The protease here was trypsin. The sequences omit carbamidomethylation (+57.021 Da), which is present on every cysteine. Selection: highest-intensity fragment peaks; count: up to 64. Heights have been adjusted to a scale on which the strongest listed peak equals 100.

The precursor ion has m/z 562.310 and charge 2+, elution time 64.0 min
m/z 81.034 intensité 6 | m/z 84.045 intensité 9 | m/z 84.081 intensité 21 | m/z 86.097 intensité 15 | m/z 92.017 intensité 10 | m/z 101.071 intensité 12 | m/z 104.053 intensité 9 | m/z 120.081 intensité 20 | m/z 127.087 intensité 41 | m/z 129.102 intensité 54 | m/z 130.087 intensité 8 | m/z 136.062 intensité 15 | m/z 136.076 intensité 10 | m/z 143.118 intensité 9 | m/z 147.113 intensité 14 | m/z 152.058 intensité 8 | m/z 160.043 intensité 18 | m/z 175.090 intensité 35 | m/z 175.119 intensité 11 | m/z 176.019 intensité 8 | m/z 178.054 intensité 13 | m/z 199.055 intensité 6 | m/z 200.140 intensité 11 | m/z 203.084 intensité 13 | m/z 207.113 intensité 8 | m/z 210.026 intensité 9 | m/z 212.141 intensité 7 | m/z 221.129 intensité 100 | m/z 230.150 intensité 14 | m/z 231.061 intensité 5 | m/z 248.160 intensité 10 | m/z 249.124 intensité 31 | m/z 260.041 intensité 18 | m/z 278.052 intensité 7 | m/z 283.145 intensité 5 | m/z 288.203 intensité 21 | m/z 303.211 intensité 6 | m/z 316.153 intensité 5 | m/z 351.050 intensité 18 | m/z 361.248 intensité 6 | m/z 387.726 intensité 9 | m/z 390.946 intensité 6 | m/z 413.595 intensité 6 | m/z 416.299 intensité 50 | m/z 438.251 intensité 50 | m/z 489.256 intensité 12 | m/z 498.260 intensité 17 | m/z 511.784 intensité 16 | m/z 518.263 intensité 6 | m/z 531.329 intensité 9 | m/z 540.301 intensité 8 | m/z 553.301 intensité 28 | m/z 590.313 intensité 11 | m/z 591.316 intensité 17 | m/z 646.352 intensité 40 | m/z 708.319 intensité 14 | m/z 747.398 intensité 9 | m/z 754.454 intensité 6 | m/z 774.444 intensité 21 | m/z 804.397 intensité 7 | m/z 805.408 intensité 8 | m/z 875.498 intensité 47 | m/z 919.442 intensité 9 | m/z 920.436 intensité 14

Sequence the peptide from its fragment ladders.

The uncharged mass of the precursor at m/z 562.310 (2+) is 1122.605 Da.

With water plus a proton (19.018) as the starting point, the y ladder from the C-terminus reads:
y1 147.113: +128.095 = K
y2 303.211: +156.098 = R
y3 416.299: +113.088 = L/I
y4 531.329: +115.030 = D
y5 646.352: +115.023 = D
y6 774.444: +128.092 = K
y7 875.498: +101.054 = T
Gap from the last y ion to MH+: 248.11 = a gap that could be F + T

b series, N-terminal end first, starting from the mass of a proton (1.007):
b2 249.124: +248.117 = a gap that could be F + T
b? 708.319: +459.195 = a gap that this step does not resolve
Interval from the last b ion to the full peptide (MH+ less H2O): 397.28 = a gap that this step does not resolve

Putting the steps together: [248.117 Da]TKDDLRK. This is not a full sequence. L is written for L/I.

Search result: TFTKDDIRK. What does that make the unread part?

248.117: TF, 248.116 by calculation
The whole peptide comes to 1122.603 Da, against 1122.605 measured.

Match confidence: secure
Marked peaks:
147.11  y1
303.21  y2
416.30  y3
531.33  y4
646.35  y5
774.44  y6
387.73  y6(2+)
875.50  y7
438.25  y7(2+)
511.78  y8(2+)
249.12  b2
708.32  b6
489.26  b8(2+)
129.10  y1-18
130.09  y1-17
221.13  a2
553.30  p-18(2+)
212.14  TK-18 internal
230.15  TK internal
231.06  DD internal
84.08  immonium K-17
86.10  immonium L/I
120.08  immonium F